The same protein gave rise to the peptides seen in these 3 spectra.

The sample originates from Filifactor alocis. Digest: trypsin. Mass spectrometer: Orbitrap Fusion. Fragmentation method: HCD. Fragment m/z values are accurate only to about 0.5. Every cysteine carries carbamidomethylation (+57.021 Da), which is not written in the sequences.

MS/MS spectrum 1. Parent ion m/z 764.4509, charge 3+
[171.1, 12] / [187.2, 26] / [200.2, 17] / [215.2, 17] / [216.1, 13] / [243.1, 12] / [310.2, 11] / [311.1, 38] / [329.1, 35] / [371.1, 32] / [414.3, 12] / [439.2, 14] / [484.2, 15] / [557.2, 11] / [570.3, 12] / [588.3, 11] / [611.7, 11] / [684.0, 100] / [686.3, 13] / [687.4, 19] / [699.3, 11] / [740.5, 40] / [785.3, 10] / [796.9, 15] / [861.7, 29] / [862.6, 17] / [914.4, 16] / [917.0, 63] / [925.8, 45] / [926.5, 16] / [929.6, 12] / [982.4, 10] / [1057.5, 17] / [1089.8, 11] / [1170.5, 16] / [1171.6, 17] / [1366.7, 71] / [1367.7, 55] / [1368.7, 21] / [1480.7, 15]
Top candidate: ITNIQEILPVLEQIVQQGKK (very strong, 99%)
Fragment assignments:
- 187.2: a2+
- 215.2: b2+
- 311.1: b3-H2O+
- 329.1: b3+
- 414.3: a4+
- 570.3: b5+
- 588.3: y5+
- 684.0: y12++
- 687.4: y6+
- 699.3: b6+
- 740.5: y13++
- 796.9: y14++
- 861.7: y15++
- 925.8: y16++
- 982.4: y17++
- 1057.5: y9+
- 1089.8: y19++
- 1170.5: y10+
- 1366.7: y12+
- 1367.7: y12+ isotope

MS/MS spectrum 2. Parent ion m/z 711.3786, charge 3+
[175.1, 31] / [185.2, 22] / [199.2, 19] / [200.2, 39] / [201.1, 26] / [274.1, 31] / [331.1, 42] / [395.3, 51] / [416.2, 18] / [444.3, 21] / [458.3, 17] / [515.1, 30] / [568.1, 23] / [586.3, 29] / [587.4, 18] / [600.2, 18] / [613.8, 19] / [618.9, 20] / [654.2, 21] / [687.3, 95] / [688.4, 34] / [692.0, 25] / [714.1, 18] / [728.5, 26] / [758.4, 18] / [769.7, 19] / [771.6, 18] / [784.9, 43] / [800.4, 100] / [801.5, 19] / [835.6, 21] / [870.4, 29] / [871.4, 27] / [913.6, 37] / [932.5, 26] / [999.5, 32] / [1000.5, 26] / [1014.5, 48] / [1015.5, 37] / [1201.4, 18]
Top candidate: TNDIAGDGTTTATLLTQAIVR (very strong, 99%)
Fragment assignments:
- 175.1: y1+
- 274.1: y2+
- 331.1: b3+
- 444.3: b4+
- 458.3: y4+
- 515.1: b5+ or b11-H2O++
- 586.3: y5+
- 687.3: y6+
- 688.4: y6+ isotope
- 800.4: y7+
- 801.5: y7+ isotope
- 913.6: y8+
- 1014.5: y9+
- 1015.5: y9+ isotope

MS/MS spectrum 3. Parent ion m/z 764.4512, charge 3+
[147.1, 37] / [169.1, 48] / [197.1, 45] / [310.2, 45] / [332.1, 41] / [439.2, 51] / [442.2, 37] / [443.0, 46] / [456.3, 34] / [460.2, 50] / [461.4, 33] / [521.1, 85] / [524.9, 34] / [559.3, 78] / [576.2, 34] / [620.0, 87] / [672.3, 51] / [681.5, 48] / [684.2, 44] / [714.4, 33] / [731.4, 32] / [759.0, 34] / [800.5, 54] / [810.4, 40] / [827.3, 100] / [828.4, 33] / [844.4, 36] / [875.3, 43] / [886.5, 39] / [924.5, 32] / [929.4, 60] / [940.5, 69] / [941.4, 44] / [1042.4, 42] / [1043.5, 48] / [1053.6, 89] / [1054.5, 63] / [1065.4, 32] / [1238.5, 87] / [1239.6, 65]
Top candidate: KITNIQEILPVLEQIVQQGK (very strong, 99%)
Fragment assignments:
- 147.1: y1+
- 332.1: y3+
- 439.2: b4-H2O+
- 460.2: y4+
- 559.3: y5+
- 576.2: b10++
- 620.0: y11++
- 672.3: y6+
- 800.5: y7+
- 810.4: b14++
- 827.3: b7+
- 828.4: b7+ isotope
- 929.4: y8+
- 940.5: b8+
- 941.4: b8+ isotope
- 1042.4: y9+
- 1053.6: b9+
- 1054.5: b9+ isotope
- 1238.5: y11+
- 1239.6: y11+ isotope

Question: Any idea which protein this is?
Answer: Chaperonin GroEL (groEL, D6GT67).

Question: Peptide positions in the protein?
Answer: TNDIAGDGTTTATLLTQAIVR (80-100), KITNIQEILPVLEQIVQQGK (224-243), ITNIQEILPVLEQIVQQGKK (225-244).

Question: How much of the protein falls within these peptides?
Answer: Coverage 8% (42/540 residues).